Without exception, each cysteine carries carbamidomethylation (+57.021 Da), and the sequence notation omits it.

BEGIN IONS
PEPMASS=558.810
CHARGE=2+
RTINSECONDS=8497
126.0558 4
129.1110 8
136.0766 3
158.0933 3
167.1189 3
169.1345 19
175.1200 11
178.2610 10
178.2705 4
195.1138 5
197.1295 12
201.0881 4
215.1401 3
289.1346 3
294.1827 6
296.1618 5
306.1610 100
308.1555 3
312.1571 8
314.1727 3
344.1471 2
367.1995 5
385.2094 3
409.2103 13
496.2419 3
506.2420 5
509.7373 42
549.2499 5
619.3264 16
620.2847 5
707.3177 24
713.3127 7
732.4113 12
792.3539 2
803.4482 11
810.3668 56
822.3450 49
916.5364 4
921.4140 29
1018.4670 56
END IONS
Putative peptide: EALAILEAMR
Confidence: high
Monoisotopic mass: 1115.6009 Da
Bonds covered: 7 of 9
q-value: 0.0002
Organism: Rhizobium etli
Residues the ladder does not order: E1-A2, E7-A8
Annotated peaks:
- y1, 175.12
- y2, 306.16
- y4, 506.24
- y5, 619.33
- y6, 732.41
- y7, 803.45
- y8, 916.54
- b2, 201.09
- b3, 314.17
- b4, 385.21
- y1-17, 158.09
- y2-17, 289.13
- b3-18, 296.16
- b4-18, 367.20

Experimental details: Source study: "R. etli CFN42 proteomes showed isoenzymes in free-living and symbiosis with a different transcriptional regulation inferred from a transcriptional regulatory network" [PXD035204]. The sample was sourced from Rhizobium etli CFN 42. Sample details: strain: CFN42; material: bacteroids from root nodules; setting: symbiosis with Phaseolus vulgaris; time: 18 days post-inoculation. Proteolysis was carried out with trypsin. Which instrument and fragmentation? LTQ and HCD.